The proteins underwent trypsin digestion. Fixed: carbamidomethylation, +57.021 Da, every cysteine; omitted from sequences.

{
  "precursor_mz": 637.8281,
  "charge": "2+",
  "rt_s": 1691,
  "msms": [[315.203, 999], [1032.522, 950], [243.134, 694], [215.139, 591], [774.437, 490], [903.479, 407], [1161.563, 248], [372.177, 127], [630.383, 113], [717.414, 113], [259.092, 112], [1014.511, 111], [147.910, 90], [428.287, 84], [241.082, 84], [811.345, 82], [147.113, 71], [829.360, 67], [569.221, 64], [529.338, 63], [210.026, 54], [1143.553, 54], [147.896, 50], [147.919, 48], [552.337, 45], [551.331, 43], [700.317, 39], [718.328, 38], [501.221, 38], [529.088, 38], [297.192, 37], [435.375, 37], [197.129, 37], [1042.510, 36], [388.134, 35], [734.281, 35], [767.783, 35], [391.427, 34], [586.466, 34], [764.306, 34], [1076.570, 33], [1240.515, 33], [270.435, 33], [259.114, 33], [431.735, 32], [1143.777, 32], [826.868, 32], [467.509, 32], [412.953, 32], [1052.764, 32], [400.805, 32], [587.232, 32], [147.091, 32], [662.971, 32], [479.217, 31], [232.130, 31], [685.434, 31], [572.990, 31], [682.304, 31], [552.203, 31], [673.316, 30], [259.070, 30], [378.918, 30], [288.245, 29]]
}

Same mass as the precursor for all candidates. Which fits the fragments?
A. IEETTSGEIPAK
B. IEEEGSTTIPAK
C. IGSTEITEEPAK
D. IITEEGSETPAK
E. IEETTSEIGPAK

Choice B (IEEEGSTTIPAK). Matched b and y ions per candidate: 9 for A, 13 for B, 3 for C, 3 for D and 7 for E.

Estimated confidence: almost certain
Peak annotations: 147.11: y1 +K, 315.20: y3 +PA, 428.29: y4 +I, 529.34: y5 +T, 630.38: y6 +T, 717.41: y7 +S, 774.44: y8 +G, 903.48: y9 +E, 1032.52: y10 +E, 1161.56: y11 +E, 243.13: b2 +IE, 372.18: b3 +E, 501.22: b4 +E, 297.19: y3-H2O, 1014.51: y10-H2O, 1143.55: y11-H2O, 829.36: b8-H2O, 215.14: a2, 241.08: int EE-H2O, 259.09: int EE, 388.13: int EEE